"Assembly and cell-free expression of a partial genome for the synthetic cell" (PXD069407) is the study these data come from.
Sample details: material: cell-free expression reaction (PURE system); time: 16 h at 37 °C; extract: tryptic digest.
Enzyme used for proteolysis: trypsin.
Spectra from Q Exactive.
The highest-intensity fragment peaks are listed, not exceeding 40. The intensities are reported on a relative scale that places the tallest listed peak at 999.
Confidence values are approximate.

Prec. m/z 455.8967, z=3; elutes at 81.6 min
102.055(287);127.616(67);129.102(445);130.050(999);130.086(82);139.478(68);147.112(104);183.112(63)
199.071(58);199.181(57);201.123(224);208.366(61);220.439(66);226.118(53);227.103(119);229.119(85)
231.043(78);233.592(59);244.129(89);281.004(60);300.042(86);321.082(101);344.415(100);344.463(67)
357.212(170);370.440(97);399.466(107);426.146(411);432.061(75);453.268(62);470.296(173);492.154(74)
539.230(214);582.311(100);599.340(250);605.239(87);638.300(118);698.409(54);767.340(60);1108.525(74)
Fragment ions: 147.11 is y1 +K, 767.34 is y4 +VIC[Glutathione], 244.13 is b2 +KD, 357.21 is b3 +I, 470.30 is b4 +L, 599.34 is b5 +E, 698.41 is b6 +V, 129.10 is y1-H2O, 130.09 is y1-NH3, 226.12 is b2-H2O, 227.10 is b2-NH3, 453.27 is b4-NH3, 582.31 is b5-NH3, 102.06 is Imm-E
Top hit: KDILEVIC[Glutathione]K 85%
Mods: glutathionylation on C8 | Molecular formula: C57H100N14O20S2 | Share of listed intensity explained: 37% | Bond coverage: 6 of 8 | Source protein: Cell division topological specificity factor (minE, P0A736) | Order not fixed by the main ion series: K1-D2, I7-C8